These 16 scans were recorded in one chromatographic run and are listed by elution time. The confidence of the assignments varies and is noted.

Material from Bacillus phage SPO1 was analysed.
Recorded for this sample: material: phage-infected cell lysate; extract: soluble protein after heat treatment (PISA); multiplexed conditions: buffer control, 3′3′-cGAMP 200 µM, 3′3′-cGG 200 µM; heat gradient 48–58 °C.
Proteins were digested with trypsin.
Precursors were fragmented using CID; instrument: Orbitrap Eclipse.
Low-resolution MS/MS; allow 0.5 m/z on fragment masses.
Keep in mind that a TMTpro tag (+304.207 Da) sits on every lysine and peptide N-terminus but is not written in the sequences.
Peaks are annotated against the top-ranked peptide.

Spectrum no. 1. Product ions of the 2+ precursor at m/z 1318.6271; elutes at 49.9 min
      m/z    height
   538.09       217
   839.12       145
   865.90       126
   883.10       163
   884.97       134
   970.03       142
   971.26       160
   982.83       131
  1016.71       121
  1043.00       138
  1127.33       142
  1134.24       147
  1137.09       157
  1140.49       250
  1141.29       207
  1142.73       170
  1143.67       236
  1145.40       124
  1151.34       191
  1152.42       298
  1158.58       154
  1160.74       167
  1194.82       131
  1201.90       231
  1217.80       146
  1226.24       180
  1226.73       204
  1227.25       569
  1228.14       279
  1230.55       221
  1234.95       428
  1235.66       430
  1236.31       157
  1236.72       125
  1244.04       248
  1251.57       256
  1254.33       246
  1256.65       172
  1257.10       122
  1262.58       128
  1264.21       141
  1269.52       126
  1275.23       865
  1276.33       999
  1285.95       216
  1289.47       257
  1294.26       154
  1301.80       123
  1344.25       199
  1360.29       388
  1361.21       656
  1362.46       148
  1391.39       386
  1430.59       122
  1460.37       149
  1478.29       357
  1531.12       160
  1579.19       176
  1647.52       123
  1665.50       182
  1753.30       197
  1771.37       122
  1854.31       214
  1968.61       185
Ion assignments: none
ID: no reliable match

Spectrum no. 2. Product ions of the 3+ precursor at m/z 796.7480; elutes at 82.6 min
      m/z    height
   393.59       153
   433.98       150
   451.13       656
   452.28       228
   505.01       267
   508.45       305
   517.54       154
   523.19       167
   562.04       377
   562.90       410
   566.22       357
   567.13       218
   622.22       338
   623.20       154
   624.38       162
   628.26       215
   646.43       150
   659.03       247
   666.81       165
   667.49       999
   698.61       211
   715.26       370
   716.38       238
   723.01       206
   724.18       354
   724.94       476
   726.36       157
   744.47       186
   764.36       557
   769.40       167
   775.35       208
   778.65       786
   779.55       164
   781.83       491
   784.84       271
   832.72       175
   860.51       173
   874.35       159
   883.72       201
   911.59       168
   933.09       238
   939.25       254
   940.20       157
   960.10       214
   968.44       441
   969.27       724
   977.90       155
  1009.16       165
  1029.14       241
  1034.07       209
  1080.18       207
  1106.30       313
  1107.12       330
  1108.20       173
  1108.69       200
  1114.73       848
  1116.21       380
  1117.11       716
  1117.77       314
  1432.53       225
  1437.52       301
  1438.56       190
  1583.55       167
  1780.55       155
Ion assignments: y1 (451.13), y1 isotope (452.28), y6^2 (517.54), b2 (523.19), y2 (566.22), b3 (622.22), b3 isotope (623.20), y9^2 (624.38), b10^2 (628.26), y10^2 or y3 (667.49), y11^2 (724.94), y13^2 (832.72), y14-18^2 (874.35), y14^2 (883.72), b15^2 (911.59), y15^2 (933.09), b6 (939.25), b6 isotope (940.20), y16^2 (968.44), b16^2 (969.27), b13 (1583.55)
ID: FAVTTDNSGGVTEHTDK selected as M+1 (confidence 0.99)
Intensity explained: 35%

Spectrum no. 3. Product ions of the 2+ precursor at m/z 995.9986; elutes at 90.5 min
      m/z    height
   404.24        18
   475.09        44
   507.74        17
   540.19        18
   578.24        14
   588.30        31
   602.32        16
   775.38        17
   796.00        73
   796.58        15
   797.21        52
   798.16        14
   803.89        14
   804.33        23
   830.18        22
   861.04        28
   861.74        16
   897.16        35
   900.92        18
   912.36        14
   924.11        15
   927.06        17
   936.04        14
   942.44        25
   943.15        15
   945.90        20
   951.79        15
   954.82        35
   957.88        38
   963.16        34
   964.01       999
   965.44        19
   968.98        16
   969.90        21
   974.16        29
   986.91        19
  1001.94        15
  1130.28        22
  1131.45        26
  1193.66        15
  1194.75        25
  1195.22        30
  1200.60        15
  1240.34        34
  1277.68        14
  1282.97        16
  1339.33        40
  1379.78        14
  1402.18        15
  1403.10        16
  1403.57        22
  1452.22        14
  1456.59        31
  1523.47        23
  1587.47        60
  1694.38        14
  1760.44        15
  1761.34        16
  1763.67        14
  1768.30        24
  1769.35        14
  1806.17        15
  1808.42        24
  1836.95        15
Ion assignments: b2 (475.09), b3 (588.30), b5 (804.33), b12-17 (1523.47)
ID: VALSEM[Oxidation]QDFAAGTSSR selected as M+1 (confidence 0.65)

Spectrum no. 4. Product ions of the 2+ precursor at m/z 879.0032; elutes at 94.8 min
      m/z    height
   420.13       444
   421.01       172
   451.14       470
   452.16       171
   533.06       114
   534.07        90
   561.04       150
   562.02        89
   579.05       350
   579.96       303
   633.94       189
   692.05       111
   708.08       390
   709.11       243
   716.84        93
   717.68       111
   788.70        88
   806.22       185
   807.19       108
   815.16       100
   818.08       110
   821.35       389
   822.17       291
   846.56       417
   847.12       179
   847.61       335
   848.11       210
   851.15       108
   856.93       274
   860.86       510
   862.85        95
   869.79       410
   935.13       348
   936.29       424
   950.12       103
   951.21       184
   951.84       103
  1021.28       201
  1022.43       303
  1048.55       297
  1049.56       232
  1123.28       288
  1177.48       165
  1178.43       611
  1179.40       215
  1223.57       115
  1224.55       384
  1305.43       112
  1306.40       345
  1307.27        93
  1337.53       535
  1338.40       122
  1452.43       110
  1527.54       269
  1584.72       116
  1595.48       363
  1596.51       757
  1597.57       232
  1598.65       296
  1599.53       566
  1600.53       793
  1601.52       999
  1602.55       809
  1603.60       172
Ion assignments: b1 (420.13), b1 isotope (421.01), y1 (451.14), y1 isotope (452.16), b2 (533.06), y2 (579.05), y3 (708.08), b5 (806.22), b5 isotope (807.19), y4 (821.35), b6 (935.13), y6 (1021.28), b7 (1048.55), b7 isotope (1049.56), b8 (1177.48), y8 (1223.57), b9 (1305.43)
ID: DLTTAEIEQK selected as M+1 (confidence 0.99)
Intensity explained: 24%

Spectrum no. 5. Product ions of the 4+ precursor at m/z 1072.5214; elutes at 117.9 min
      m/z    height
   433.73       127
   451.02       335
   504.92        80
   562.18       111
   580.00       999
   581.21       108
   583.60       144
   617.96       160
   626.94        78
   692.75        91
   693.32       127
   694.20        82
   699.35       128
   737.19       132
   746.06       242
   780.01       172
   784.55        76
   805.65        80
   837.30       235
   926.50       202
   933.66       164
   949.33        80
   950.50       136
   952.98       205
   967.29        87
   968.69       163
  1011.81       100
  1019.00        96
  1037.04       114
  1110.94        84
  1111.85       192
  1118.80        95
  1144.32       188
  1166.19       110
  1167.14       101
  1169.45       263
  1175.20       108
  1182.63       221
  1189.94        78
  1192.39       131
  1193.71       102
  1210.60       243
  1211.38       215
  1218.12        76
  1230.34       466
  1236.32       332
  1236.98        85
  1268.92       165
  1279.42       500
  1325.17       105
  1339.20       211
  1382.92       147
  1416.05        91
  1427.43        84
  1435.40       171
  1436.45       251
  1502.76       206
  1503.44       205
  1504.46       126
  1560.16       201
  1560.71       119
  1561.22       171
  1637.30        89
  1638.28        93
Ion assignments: y1 (451.02), b2 (504.92), y2 (580.00), y9^2 or b8^2 (583.60), b3 (617.96), b9^2 (626.94), y3 (693.32), b4 (746.06), y4 (780.01), y13^2 (805.65), y5 (837.30), y16^2 (968.69), b7 (1037.04), b8 or y9 (1166.19), b19^2 (1175.20), y20^2 (1182.63), y21^2 (1218.12), b9-17 (1236.32), y22^2 (1268.92), b22^2 (1339.20), y25^2 (1435.40), b25^2 (1502.76), y27^2 or b26^2 (1560.71)
ID: EAIQSM[Oxidation]GESYGYNTAEVAQAQQSQLDGGSQGSIEK selected as M+1 (confidence 0.98)
Intensity explained: 43%

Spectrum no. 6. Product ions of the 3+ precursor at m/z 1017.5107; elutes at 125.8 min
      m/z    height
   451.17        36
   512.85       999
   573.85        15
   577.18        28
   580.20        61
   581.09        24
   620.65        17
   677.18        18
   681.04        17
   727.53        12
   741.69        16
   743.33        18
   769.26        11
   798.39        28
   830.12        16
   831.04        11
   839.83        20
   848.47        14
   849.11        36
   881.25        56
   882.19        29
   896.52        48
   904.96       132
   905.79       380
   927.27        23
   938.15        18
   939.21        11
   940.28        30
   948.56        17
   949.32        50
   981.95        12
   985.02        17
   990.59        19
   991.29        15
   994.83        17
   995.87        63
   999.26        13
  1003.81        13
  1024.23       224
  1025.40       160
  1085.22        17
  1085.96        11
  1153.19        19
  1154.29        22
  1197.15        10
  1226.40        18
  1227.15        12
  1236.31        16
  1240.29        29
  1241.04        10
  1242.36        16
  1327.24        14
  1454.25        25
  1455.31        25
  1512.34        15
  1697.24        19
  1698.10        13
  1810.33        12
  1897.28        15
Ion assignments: y1 (451.17), y6^2 (512.85), y7^2 (577.18), y12^2 (798.39), b15^2 (849.11), b6 (881.25), b6 isotope (882.19), b16-18^2 (896.52), b16^2 (905.79), y5 (927.27), b17^2 (949.32), y6 (1024.23), b21^2 (1154.29), y8 (1240.29)
ID: GAFTSLGSGDEQGGQLSEPPSYEK selected as M+1 (confidence 0.95)
Intensity explained: 65%

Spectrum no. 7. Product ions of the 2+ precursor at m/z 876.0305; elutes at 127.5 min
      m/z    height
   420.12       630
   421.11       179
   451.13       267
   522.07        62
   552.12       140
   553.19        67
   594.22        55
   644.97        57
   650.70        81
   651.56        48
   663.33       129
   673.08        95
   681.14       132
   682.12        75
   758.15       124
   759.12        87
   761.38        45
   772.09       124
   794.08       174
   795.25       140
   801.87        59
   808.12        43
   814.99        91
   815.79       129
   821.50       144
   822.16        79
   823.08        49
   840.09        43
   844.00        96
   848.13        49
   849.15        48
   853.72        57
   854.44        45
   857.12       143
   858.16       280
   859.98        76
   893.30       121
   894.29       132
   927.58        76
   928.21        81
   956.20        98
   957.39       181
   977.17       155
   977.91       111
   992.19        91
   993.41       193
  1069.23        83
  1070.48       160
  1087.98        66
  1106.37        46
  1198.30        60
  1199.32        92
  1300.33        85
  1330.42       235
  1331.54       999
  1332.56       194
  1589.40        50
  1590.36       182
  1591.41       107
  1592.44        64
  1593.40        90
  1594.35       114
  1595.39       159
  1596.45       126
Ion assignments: b1 (420.12), b1 isotope (421.11), y1 (451.13), y2 (552.12), b3 (644.97), y3 (681.14), y3 isotope (682.12), b4 (758.15), y4 (794.08), b5-17 (840.09), b5 (857.12), y5 (893.30), b6 (956.20), y6 (992.19), b7 (1069.23), b8 (1198.30), y9 (1330.42)
ID: DPQIVVIETK selected as M+1 (confidence 0.70); else DPQ[Deamidated]IVVIETK (confidence 0.30)

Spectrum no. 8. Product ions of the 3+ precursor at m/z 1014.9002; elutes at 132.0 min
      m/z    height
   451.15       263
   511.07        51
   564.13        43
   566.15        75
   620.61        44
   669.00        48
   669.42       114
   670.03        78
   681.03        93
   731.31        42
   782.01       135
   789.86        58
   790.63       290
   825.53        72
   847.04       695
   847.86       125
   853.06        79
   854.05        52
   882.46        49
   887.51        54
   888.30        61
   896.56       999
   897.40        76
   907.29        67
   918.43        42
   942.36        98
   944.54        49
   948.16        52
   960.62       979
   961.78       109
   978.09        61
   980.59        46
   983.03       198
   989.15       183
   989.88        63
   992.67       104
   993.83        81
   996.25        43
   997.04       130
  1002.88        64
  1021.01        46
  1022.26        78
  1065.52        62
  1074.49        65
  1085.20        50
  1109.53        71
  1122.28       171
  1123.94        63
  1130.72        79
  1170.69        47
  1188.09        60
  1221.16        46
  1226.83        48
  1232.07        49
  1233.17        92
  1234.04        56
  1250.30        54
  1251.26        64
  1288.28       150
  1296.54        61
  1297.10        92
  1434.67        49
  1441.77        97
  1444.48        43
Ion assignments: y1 (451.15), y2 (566.15), b6^2 (669.42), y3 (681.03), y4 (782.01), b8^2 (790.63), b9^2 (847.04), b10^2 (896.56), b11^2 (960.62), y8 (1122.28), y9 (1250.30)
ID: LKEENDLELVQTPAATDDK selected as M+1 (confidence 0.99)
Intensity explained: 51%

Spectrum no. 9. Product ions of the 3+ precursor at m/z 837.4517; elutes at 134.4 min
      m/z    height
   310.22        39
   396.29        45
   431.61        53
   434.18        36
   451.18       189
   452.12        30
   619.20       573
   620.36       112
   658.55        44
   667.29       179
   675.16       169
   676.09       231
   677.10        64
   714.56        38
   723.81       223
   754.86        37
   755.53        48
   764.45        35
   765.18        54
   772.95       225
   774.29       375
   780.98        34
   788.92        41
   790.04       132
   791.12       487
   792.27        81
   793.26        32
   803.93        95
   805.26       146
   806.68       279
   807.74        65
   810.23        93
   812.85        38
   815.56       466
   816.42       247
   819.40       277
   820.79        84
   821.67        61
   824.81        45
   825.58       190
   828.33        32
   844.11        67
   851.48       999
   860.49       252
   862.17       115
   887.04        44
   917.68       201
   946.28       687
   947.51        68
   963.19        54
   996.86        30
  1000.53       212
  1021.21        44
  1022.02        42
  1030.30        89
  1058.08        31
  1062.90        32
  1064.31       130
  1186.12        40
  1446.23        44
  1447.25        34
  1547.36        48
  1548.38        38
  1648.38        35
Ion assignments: y3^2 (310.22), y5^2 (396.29), y6^2 (431.61), y1 (451.18), y1 isotope (452.12), y3 (619.20), y3 isotope (620.36), b9^2 (667.29), b3 (675.16), y4 (676.09), y4 isotope (677.10), b10^2 (723.81), y12^2 (755.53), b11-18^2 (765.18), b11^2 (774.29), y5 (791.12), y5 isotope (792.27), b12-18^2 (815.56), b12^2 (824.81), b13-18^2 (851.48), b13^2 (860.49), y6 (862.17), b14^2 (917.68), b15^2 (946.28), y7 (963.19), b6 (1000.53), y8 (1064.31)
ID: EQLPDIGEM[Oxidation]ITTAN[Deamidated]GPAK (confidence 0.90)
Error: +4.0 ppm | Intensity explained: 67%

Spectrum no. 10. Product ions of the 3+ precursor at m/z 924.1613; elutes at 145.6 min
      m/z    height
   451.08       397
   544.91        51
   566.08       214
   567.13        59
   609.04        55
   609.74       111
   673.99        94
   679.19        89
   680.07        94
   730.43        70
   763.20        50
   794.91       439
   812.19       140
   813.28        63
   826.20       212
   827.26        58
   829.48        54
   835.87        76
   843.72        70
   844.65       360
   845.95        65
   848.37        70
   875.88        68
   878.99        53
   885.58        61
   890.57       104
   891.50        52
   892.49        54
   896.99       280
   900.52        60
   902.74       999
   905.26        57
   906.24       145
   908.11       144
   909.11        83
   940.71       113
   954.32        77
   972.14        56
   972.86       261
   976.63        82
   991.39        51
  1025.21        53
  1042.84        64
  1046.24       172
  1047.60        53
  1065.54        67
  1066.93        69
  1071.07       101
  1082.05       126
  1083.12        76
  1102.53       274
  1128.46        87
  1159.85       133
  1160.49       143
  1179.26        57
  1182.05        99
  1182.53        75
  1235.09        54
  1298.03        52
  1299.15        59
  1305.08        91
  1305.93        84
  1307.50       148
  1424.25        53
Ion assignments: y1 (451.08), y2 (566.08), y2 isotope (567.13), y3 (679.19), b10^2 (730.43), b11^2 (794.91), y4 (826.20), y4 isotope (827.26), b12^2 (844.65), b13^2 (908.11), y5 (954.32), b14^2 (972.86), b15^2 (1046.24), b16^2 (1102.53), b17^2 (1160.49), y17^2 (1182.53)
ID: TVVM[Oxidation]VTHEQNEVQQFLDK selected as M+1 (confidence 0.98)
Intensity explained: 39%

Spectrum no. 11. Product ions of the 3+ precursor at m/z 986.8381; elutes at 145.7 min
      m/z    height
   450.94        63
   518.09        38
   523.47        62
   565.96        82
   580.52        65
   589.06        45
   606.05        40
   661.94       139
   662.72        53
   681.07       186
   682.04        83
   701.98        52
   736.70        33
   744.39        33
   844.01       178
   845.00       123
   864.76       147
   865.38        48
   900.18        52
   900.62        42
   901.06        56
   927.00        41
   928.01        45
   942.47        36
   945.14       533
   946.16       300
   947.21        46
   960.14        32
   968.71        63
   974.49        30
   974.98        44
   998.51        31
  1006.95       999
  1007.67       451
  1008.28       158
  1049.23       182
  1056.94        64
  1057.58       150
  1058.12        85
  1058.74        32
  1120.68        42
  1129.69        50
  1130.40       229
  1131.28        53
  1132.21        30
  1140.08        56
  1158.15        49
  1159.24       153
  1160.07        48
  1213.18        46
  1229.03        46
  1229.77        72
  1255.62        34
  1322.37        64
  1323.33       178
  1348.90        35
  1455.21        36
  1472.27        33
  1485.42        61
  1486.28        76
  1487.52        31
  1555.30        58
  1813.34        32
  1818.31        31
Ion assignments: y1 (450.94), b2 (518.09), y2 (565.96), b3 (589.06), b10^2 (661.94), y3 (681.07), y3 isotope (682.04), b4 (701.98), y10^2 (736.70), y4 (844.01), y4 isotope (845.00), b13^2 (864.76), y5 (945.14), y5 isotope (946.16), b16^2 (1006.95), b17^2 (1057.58), b18-17^2 or b18-18^2 (1130.40), y7 (1158.15), b9 (1159.24), b9 isotope (1160.07), b10 (1322.37), y10 (1472.27), b11 (1485.42)
ID: NVAIGSEALYYNEANVTYDDK selected as M+1 (confidence 0.99)
Intensity explained: 58%

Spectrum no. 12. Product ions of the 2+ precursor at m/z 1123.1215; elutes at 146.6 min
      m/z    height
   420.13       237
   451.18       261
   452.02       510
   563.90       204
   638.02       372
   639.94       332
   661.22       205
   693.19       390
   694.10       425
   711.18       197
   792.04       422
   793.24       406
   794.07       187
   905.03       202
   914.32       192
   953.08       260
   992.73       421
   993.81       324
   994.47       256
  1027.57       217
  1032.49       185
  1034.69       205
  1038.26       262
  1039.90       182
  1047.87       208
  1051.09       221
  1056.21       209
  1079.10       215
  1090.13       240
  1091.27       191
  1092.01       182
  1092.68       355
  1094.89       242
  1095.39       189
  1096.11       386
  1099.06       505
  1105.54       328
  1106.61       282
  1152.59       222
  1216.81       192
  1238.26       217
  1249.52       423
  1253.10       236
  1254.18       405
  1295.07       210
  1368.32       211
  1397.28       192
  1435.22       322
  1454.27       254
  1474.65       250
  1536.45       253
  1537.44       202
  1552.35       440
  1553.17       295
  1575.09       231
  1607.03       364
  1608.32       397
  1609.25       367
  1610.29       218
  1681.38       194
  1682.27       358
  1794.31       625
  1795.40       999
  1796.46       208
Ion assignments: y1 (451.18), b1 (452.02), b3 (638.02), y3 (693.19), y4 (792.04), b9 (1096.11)
ID: FGEAGEGGSGVTVVELK selected as M+1 (confidence 0.99)
Intensity explained: 12%

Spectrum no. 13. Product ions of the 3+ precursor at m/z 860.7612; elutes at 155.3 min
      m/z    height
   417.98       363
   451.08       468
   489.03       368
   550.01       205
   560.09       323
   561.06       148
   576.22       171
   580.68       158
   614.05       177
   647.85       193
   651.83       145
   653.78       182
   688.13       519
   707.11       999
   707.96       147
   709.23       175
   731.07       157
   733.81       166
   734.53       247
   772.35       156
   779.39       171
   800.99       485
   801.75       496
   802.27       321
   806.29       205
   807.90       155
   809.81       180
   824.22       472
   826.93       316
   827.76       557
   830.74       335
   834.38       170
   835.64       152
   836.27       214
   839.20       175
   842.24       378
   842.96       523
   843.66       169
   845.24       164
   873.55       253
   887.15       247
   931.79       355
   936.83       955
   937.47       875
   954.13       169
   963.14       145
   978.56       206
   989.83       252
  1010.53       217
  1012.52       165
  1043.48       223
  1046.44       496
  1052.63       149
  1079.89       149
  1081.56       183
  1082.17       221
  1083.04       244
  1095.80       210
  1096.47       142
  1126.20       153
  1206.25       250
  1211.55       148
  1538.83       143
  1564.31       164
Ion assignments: y4 (417.98), y5 (489.03), y6 (560.09), y6 isotope (561.06), b3 (576.22), y13^2 (653.78), y7 (707.11), y7 isotope (707.96), b12^2 (801.75), y8 (806.29), y9-18 (845.24), b14^2 (887.15), b15^2 (936.83), b16^2 (1010.53), b17^2 (1046.44), b18^2 or y21^2 (1081.56)
ID: ISAAYGDYQTNIDGVFAAGDAR selected as M+1 (confidence 0.90)
Intensity explained: 32%

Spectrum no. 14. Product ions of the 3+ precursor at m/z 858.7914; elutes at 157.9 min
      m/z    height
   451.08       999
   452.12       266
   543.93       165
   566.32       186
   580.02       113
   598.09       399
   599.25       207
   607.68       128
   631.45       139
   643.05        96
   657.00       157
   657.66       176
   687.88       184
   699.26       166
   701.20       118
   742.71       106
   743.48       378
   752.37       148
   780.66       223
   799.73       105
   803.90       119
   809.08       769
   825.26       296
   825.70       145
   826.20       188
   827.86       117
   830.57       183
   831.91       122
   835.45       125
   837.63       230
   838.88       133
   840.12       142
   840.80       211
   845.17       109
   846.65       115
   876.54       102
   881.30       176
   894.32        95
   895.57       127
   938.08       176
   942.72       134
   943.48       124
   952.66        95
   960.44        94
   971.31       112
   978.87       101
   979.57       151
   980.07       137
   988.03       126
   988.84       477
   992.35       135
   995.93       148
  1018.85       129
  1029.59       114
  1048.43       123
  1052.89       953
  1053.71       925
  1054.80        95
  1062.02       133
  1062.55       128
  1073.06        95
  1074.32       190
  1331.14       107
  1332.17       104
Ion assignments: y1 (451.08), y1 isotope (452.12), y2 (598.09), y2 isotope (599.25), y3 (699.26), y12^2 (827.86), y5-18 (881.30), b15^2 (938.08), b16^2 (988.84), b17-18^2 (1052.89), b17^2 or y17-18^2 (1062.02)
ID: QEGNEGVLTVEVDAETFK selected as M+1 (confidence 0.70)

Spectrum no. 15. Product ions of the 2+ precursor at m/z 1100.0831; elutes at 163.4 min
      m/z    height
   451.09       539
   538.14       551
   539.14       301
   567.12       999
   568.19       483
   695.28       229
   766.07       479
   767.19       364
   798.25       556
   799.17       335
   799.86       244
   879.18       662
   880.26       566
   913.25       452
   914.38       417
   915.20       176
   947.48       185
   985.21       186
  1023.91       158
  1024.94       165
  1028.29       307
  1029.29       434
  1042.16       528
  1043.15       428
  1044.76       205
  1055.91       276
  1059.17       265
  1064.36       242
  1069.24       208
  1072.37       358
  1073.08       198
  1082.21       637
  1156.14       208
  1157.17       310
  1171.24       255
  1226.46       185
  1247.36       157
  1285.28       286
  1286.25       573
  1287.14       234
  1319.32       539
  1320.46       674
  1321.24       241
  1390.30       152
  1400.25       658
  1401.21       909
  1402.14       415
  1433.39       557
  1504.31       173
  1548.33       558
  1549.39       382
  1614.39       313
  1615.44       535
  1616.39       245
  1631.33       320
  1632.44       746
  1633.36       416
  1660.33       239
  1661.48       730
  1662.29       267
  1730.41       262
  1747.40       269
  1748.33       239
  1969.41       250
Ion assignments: y1 (451.09), y2 (538.14), b2 (567.12), b2 isotope (568.19), b3 (695.28), b4 (766.07), y4 (798.25), y4 isotope (799.17), b5 (879.18), y5 (913.25), y6 (1028.29), b6 (1042.16), b6 isotope (1043.15), y7 (1156.14), b8 (1285.28), y8 (1319.32), b9 (1400.25), b11 (1660.33), b12-17 (1730.41), b12 (1747.40), b12 isotope (1748.33)
ID: FDQALYQDDFISK selected as M+1 (confidence 0.90); else FDQALYQ[Deamidated]DDFISK (confidence 0.10)
Intensity explained: 38%

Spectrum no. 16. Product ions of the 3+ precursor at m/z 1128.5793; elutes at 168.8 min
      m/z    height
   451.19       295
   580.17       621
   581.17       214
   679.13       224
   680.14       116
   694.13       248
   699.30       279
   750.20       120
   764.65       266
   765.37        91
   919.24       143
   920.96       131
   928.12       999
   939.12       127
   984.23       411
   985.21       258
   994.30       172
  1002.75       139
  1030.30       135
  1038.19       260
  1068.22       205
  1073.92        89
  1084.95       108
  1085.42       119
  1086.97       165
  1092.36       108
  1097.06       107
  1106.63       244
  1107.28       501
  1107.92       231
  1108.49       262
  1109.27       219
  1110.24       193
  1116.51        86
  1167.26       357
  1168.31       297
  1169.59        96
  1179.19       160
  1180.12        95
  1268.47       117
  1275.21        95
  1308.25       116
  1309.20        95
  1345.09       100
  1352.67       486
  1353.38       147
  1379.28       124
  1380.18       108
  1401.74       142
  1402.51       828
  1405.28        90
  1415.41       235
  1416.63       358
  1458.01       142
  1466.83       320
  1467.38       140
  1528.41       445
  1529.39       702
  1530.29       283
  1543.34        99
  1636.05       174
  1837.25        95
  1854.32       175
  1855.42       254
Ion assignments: y1 (451.19), y2 (580.17), y3 (679.13), y3 isotope (680.14), b3 (694.13), y4 (750.20), b14^2 (920.96), y14^2 (928.12), b6 (939.12), y15^2 (984.23), b15^2 (1002.75), b16^2 (1038.19), b7 (1068.22), b8 (1167.26), b8 isotope (1168.31), y8 (1179.19), y8 isotope (1180.12), b9 (1268.47), y9 (1308.25), y9 isotope (1309.20), y22^2 (1345.09), b22^2 (1352.67), y10 (1379.28), y10 isotope (1380.18), b23^2 (1402.51), b10 (1415.41), y24^2 (1458.01), b24^2 (1466.83), b11 (1528.41)
ID: YLISSAEVTM[Oxidation]LPNTYAEADDQAVEK selected as M+1 (confidence 0.99)
Intensity explained: 54%